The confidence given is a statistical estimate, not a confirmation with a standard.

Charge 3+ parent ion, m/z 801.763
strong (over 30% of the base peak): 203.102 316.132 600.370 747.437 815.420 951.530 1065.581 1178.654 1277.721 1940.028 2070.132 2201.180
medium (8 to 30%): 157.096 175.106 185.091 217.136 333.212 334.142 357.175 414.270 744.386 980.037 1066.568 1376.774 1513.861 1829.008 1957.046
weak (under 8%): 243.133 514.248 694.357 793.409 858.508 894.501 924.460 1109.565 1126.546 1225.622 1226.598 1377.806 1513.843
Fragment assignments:
333.212 → y3 +SVK
600.370 → y6 +PGI
747.437 → y7 +F
894.501 → y8 +F
951.530 → y9 +G
1178.654 → y11 +IN
1277.721 → y12 +V
1513.861 → y14 +HV
1957.046 → y18
2070.132 → y19 +L
2201.180 → y20 +M
203.102 → b2 +TT
334.142 → b3 +M
514.248 → b9^2
1126.546 → b10 +V
1225.622 → b11 +V
1940.028 → y18-NH3
185.091 → b2-H2O
316.132 → b3-H2O
175.106 → a2
357.175 → LQD internal
Rank 1: TTMLQDSIHVVINGFFPGISVK - secure, 99%
Modifications: none; Molecular formula: C110H175N27O31S; Calculated monoisotopic mass: 2402.2668 Da; Share of listed intensity explained: 73%; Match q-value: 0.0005; Protein: Origin recognition complex subunit 2 (ORC2, Q13416); Protein positions: 328-349

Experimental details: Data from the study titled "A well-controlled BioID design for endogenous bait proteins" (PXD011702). The sample derives from Homo sapiens. Conditions of this sample: strain: HCT116; material: cells; treatment: doxorubicin and biotin; dose: doxorubicin 1 µM; biotin 50 µM; time: 24 h; medium: McCoy's 5A with dialyzed FBS; extract: streptavidin enrichment of biotinylated proteins. Digest: trypsin. MS used: Q Exactive. Processing: isotope clusters collapsed and converted to charge 1; other peaks left as measured.